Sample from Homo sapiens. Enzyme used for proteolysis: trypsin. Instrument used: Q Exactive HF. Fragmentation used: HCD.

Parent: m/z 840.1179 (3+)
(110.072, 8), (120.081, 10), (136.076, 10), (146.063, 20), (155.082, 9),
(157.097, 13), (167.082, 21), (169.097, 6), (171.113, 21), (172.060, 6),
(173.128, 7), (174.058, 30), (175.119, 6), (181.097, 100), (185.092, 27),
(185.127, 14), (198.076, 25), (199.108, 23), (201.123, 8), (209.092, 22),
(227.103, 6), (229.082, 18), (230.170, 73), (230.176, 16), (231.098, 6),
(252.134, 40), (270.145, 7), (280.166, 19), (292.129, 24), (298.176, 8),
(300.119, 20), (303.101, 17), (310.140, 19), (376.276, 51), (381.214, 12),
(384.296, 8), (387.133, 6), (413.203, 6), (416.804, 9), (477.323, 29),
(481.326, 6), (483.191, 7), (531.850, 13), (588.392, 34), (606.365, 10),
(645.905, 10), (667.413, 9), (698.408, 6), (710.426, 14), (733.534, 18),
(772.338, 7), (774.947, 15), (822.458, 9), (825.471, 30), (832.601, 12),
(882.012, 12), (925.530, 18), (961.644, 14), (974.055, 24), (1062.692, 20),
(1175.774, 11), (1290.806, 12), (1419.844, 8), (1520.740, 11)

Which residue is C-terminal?
Lysine [K].

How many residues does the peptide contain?
Length: 18 residues.

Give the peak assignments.
376.28,y1
733.53,y2
832.60,y3
416.80,y3 2+
961.64,y4
481.33,y4 2+
1062.69,y5
531.85,y5 2+
1175.77,y6
588.39,y6 2+
1290.81,y7
645.91,y7 2+
1419.84,y8
710.43,y8 2+
774.95,y9 2+
825.47,y10 2+
882.01,y11 2+
925.53,y12 2+
974.06,y13 2+
174.06,b1
303.10,b2
483.19,b4-H2O
146.06,a1
252.13,int PTA-H2O
270.15,int PTA
280.17,int PSL-H2O
298.18,int PSL
230.17,cleaved tag

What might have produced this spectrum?
1. [+42.0106]-MEPTAPSLTEEDLTEVK[+229.1629]K[+229.1629], 99%

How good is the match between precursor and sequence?
The deviation from the calculated m/z of 840.1169 is +1.2 ppm.

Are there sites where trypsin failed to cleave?
Yes: after K17 (1 in all).